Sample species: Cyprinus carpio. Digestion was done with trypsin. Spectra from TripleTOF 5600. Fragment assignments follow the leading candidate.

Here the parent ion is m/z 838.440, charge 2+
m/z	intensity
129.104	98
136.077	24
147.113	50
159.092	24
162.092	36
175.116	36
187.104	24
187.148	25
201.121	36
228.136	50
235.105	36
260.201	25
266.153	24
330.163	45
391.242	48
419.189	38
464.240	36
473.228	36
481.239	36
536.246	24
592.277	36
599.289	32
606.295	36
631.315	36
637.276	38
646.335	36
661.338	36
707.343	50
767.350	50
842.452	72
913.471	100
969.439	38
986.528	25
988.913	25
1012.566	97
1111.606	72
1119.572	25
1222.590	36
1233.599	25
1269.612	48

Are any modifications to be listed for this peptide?
None.

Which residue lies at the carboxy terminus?
Lysine, i.e. K.

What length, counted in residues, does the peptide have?
Number of residues: 15.

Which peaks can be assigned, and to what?
147.113 y1 +K | 260.201 y2 +I | 842.452 y7 | 913.471 y8 +A | 1012.566 y9 +V | 1111.606 y10 +V | 235.105 b2 +SF | 1269.612 b12 | 129.104 y1-H2O | 419.189 b4-H2O | 228.136 VAG internal | 136.077 imm. Y

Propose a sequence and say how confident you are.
{"SFTTQVVAGTNYFIK": "almost certain"}

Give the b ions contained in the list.
b2 and b12.

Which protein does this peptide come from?
Cystatin-B (A0A8C1PR63), residues 44 to 58; the same sequence is also encoded elsewhere (other genes: 2).